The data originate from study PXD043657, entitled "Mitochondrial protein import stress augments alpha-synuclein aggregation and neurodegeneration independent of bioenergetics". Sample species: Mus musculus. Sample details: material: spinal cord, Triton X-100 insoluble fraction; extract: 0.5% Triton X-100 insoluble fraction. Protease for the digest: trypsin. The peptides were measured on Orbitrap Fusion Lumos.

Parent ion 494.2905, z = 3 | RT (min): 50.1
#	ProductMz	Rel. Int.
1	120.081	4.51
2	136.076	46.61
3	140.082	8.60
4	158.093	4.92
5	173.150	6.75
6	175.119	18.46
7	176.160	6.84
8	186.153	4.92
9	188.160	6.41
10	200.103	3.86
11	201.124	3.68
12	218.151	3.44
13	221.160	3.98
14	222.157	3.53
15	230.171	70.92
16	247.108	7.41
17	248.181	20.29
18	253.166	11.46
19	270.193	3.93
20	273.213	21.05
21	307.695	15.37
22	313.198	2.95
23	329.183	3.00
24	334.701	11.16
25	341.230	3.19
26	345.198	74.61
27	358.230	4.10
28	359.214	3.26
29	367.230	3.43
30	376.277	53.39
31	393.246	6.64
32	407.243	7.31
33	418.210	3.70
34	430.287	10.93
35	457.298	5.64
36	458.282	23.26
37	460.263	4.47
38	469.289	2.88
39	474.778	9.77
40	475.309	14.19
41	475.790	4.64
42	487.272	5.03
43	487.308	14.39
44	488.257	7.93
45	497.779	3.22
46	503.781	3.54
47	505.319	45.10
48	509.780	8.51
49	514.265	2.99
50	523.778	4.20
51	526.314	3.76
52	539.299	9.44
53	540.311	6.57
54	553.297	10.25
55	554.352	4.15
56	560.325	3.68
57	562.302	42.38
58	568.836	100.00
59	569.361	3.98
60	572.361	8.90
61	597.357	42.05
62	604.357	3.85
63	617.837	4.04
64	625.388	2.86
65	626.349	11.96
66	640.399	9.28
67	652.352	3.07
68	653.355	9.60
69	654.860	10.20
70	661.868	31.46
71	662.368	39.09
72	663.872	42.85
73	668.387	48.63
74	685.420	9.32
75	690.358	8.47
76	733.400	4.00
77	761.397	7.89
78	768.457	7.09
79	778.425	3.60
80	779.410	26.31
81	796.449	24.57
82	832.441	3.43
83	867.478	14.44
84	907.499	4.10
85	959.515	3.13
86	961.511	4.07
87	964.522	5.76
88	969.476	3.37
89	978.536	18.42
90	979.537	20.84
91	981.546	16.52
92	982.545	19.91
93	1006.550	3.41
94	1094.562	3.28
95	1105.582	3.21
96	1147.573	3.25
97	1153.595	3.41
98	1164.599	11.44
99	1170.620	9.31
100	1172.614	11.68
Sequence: [TMT6plex]-DIRAQYEK[TMT6plex], 99%
Mods: a TMT 6/10/11-plex tag on the N-terminus and a TMT 6/10/11-plex tag on K8; Molecular formula: C60[13C]8H111N15[15N]2O19; Error: +3.1 ppm; Intensity explained: 51%; Bond coverage: 7 of 7; Source protein: Neurofilament light polypeptide (Nefl, P08551); Protein's organism: Mus musculus; Residues whose order the peaks leave open: none
Fragment matches: 136.076 [immonium Y], 200.103 [int(AQ)], 230.171 [cleaved tag], 253.166 [y2++], 270.193 [int(IR)], 307.695 [b3++], 341.230 [int(IRA)], 345.198 [b1], 376.277 [y1], 407.243 [b5++], 430.287 [a2], 458.282 [b2], 469.289 [int(IRAQ)], 487.308 [y2-H2O], 503.781 [y6-NH3++], 505.319 [y2], 553.297 [b7++], 560.325 [y7-NH3++], 568.836 [y7++], 597.357 [b3-NH3], 668.387 [y3], 685.420 [b4], 778.425 [y4-H2O], 779.410 [y4-NH3], 796.449 [y4], 867.478 [y5], 959.515 [b6-NH3], 1006.550 [y6-NH3], 1105.582 [b7]